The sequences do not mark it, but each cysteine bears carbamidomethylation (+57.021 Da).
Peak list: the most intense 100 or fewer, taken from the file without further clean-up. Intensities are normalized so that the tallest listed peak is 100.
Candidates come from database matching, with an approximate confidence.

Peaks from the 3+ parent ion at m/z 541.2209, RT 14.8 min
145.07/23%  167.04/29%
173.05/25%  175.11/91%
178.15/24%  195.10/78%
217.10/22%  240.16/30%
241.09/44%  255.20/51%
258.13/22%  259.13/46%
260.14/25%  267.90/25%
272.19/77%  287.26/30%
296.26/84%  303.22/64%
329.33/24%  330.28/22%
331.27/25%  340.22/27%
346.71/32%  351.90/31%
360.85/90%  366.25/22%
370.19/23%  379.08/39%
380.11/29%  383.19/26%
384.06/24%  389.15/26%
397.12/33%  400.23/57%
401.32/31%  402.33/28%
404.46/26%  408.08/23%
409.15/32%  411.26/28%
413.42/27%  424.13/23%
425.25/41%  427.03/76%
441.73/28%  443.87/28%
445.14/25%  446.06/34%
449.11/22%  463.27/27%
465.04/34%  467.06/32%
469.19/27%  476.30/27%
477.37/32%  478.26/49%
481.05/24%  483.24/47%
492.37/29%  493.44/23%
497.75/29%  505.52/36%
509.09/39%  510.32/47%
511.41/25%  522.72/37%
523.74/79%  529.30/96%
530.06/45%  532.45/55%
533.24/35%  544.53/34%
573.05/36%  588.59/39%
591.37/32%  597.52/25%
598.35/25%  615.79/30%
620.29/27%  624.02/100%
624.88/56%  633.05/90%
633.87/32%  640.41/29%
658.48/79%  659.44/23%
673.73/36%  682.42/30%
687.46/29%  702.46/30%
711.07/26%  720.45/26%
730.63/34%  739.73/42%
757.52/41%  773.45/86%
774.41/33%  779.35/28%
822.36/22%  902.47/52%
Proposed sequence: GHGHSDEEDEEQPR
Confidence: confident
PTMs: none | Chemical formula: C63H92N22O29 | Monoisotopic mass: 1620.6401 Da | Precursor mass error: +0.5 ppm | Explained intensity: 26% | Bond coverage: 11 of 13 | Protein: DDB1- and CUL4-associated factor 8 (Dcaf8, Q8N7N5) | Position in protein: 96-109 | Taxon: Mus musculus | Precursor neutral mass: 1620.641 Da | Stretches of unproven order: G1-H2, G3-H4
Matched peaks:
y1: 175.11
y2: 272.19
y3: 400.23
y4: 529.30
y5: 658.48
y6: 773.45
y7: 902.47
b2: 195.10
b4: 389.15
b5: 476.30
b6++: 296.26
b7++: 360.85
b8++: 425.25
y3-NH3: 383.19
a2: 167.04
y5 isotope: 659.44
y6 isotope: 774.41

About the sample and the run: Species: Mus musculus. The enzyme used for digestion was trypsin. The fragment scans are low resolution (about ±0.5 m/z).